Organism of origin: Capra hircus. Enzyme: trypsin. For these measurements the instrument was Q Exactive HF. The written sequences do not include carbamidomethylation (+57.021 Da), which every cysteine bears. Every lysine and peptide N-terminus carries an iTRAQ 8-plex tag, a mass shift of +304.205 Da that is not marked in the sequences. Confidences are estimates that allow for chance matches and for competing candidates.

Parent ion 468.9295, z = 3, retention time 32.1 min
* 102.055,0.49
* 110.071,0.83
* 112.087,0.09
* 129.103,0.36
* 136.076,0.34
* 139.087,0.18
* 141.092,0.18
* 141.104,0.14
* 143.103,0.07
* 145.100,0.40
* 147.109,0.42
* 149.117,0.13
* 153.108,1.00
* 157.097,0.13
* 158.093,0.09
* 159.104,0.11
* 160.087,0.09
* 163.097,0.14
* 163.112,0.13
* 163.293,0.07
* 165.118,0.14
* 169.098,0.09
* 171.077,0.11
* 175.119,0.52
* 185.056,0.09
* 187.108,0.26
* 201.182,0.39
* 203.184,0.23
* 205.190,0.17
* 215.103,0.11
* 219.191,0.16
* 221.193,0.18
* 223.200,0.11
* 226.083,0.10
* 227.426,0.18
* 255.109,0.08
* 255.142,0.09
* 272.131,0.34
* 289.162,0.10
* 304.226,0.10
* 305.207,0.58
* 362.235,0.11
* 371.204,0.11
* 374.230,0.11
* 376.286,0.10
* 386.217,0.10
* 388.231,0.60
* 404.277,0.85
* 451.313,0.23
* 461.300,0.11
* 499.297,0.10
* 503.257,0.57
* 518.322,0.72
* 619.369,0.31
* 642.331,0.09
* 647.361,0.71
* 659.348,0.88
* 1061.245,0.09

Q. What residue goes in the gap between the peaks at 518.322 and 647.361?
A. The distance between the peaks is 129.039, which fits the residue mass of glutamate (E), 129.043.

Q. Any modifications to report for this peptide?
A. No, there is none to report.

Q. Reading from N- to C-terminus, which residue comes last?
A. It is arginine (R).

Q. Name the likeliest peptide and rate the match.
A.
- VNEVGVDVNR (firm, 99%)

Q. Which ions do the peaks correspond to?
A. E immonium 102.055 | R-NH3 immonium 112.087 | y1-NH3 158.093 | y1 175.119 | y2-NH3 272.131 | y2 289.162 | y3-NH3 371.204 | a1 376.286 | y3 388.231 | b1 404.277 | y4 503.257 | b2 518.322 | a3 619.369 | b3 647.361 | y6 659.348

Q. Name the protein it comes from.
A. Transcription elongation factor SPT6 (SUPT6H, A0A452G172), residues 966 to 975; it is shared, with other genes numbering 4.

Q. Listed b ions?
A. b1, b2 and b3.

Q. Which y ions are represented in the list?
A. y1, y2, y3, y4 and y6.

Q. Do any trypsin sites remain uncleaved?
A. Zero missed sites.